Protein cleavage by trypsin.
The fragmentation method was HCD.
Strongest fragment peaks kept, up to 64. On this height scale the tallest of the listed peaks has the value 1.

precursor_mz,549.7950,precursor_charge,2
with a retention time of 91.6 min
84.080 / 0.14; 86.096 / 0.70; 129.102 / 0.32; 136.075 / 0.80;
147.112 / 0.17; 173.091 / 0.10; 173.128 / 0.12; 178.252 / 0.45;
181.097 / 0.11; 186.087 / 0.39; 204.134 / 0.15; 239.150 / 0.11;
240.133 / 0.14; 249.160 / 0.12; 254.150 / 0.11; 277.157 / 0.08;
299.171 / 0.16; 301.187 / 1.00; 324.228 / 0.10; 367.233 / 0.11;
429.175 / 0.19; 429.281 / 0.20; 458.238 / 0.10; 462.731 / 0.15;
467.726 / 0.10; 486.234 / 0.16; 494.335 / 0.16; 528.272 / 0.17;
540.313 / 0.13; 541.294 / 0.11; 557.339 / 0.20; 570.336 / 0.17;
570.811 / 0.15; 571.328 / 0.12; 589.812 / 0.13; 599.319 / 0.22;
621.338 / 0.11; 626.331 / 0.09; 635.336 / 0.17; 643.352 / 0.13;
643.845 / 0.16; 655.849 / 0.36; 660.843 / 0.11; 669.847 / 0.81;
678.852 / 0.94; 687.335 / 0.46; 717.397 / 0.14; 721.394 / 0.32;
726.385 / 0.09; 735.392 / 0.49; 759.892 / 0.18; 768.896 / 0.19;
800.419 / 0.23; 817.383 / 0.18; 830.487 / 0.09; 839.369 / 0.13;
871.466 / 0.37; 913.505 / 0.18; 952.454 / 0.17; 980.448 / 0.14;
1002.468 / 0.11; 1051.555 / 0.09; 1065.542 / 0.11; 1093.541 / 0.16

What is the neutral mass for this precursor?
Using (m/z − 1.00728) × 2, the mass is 1097.575 Da.

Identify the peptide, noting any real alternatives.
ANLLYETFK
Confidence: 98%
Competing matches: n/a

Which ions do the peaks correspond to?
84.080 (Imm-K-NH3), 86.096 (Imm-L/I), 129.102 (y1-H2O), 136.075 (Imm-Y), 147.112 (y1), 186.087 (b2), 277.157 (y2-NH3), 299.171 (b3), 687.335 (y5), 800.419 (y6), 913.505 (y7)